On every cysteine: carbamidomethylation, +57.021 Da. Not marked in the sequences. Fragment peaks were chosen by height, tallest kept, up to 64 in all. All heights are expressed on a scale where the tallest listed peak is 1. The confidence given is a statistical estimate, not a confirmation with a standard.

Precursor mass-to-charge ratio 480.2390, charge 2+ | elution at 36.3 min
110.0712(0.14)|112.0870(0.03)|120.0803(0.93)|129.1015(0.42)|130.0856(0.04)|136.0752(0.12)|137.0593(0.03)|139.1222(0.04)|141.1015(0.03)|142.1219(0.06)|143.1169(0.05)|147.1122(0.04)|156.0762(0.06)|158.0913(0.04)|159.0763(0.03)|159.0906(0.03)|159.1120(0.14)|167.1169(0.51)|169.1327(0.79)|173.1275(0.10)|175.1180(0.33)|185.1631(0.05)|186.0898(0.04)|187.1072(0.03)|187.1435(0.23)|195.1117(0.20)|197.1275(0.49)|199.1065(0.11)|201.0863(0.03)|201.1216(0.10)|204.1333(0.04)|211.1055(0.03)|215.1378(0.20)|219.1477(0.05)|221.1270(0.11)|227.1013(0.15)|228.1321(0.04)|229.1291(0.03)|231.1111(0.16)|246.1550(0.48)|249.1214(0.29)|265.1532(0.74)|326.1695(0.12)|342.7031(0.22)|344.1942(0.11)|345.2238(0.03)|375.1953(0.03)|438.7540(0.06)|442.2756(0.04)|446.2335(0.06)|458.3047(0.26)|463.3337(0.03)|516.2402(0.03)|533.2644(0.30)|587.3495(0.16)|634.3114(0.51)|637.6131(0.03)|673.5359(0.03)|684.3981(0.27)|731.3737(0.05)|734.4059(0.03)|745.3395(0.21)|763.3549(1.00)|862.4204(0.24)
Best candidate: PVETSAEAR
Assignment confidence: 0.99
Other contenders: none close
Mods: none
Molecular formula: C39H66N12O16
Calculated mass: 958.4720 Da
Error: -8.9 ppm
Bonds covered: 8 of 8
Taxon: Homo sapiens
Matched peaks:
110.0712(0.14) "?"|112.0870(0.03) "immonium R-17"|120.0803(0.93) "?"|129.1015(0.42) "?"|130.0856(0.04) "?"|136.0752(0.12) "?"|137.0593(0.03) "?"|139.1222(0.04) "?"|141.1015(0.03) "?"|142.1219(0.06) "?"|143.1169(0.05) "?"|147.1122(0.04) "?"|156.0762(0.06) "?"|158.0913(0.04) "y1-17"|159.0763(0.03) "internal SA"|159.0906(0.03) "?"|159.1120(0.14) "?"|167.1169(0.51) "?"|169.1327(0.79) "a2"|173.1275(0.10) "?"|175.1180(0.33) "y1"|185.1631(0.05) "?"|186.0898(0.04) "?"|187.1072(0.03) "?"|187.1435(0.23) "?"|195.1117(0.20) "?"|197.1275(0.49) "b2"|199.1065(0.11) "?"|201.0863(0.03) "internal AE"|201.1216(0.10) "?"|204.1333(0.04) "?"|211.1055(0.03) "?"|215.1378(0.20) "?"|219.1477(0.05) "?"|221.1270(0.11) "?"|227.1013(0.15) "?"|228.1321(0.04) "?"|229.1291(0.03) "y2-17"|231.1111(0.16) "?"|246.1550(0.48) "y2"|249.1214(0.29) "?"|265.1532(0.74) "?"|326.1695(0.12) "b3"|342.7031(0.22) "?"|344.1942(0.11) "?"|345.2238(0.03) "?"|375.1953(0.03) "y3"|438.7540(0.06) "?"|442.2756(0.04) "?"|446.2335(0.06) "y4"|458.3047(0.26) "?"|463.3337(0.03) "?"|516.2402(0.03) "y5-17"|533.2644(0.30) "y5"|587.3495(0.16) "?"|634.3114(0.51) "y6"|637.6131(0.03) "?"|673.5359(0.03) "?"|684.3981(0.27) "?"|731.3737(0.05) "?"|734.4059(0.03) "?"|745.3395(0.21) "y7-18"|763.3549(1.00) "y7"|862.4204(0.24) "y8"

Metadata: The sample was obtained from Homo sapiens. How were the ions fragmented? By HCD.